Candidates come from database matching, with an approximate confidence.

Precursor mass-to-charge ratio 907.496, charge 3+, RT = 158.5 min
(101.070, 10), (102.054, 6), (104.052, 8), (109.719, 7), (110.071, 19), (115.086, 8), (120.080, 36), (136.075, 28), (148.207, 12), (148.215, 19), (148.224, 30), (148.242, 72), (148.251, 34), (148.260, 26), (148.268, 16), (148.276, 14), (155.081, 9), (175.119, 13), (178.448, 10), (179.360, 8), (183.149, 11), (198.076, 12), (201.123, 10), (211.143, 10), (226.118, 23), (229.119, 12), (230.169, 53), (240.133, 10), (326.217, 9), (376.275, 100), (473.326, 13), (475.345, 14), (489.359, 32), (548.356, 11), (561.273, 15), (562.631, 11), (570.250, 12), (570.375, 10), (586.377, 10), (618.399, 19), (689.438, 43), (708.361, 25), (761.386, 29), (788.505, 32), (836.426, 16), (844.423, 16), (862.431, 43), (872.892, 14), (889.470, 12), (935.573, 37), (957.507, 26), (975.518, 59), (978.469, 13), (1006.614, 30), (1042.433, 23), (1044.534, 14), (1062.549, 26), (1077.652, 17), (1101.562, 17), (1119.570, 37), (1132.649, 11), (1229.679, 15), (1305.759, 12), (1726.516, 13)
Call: (tmt)-SEDTVTISGPQAEVAAFVAELK(tmt) [confident]
Formula: C115[13C]8H200N26[15N]2O40
Monoisotopic mass: 2719.4686 Da
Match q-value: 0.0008
Source protein: Fatty acid synthase (FASN, A0ABI7YDG3)
Location: 798-819
Species: Felis catus
Termini: one end was not made by the enzyme
Residues the ladder does not order: S1-D3, T4-V5, P10-A12, E13-V14
Marked peaks: 101.07 = Imm-Q, 102.05 = Imm-E, 120.08 = Imm-F, 155.08 = internal GP, 201.12 = internal TV, 226.12 = internal PQ, 229.12 = internal EV, 230.17 = intact tag, 376.28 = y1, 489.36 = y2, 561.27 = b3, 618.40 = y3, 689.44 = y4, 761.39 = b5, 788.51 = y5, 844.42 = b6-H2O, 862.43 = b6, 935.57 = y6, 957.51 = b7-H2O, 975.52 = b7, 1006.61 = y7, 1044.53 = b8-H2O, 1062.55 = b8, 1077.65 = y8, 1101.56 = b9-H2O, 1119.57 = b9, 1305.76 = y10

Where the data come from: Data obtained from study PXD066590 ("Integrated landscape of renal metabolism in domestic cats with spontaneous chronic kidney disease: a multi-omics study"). Organism: Felis catus. Sample details: material: kidney cortex. The digest was prepared with trypsin. The peptides were measured on Orbitrap Fusion Lumos.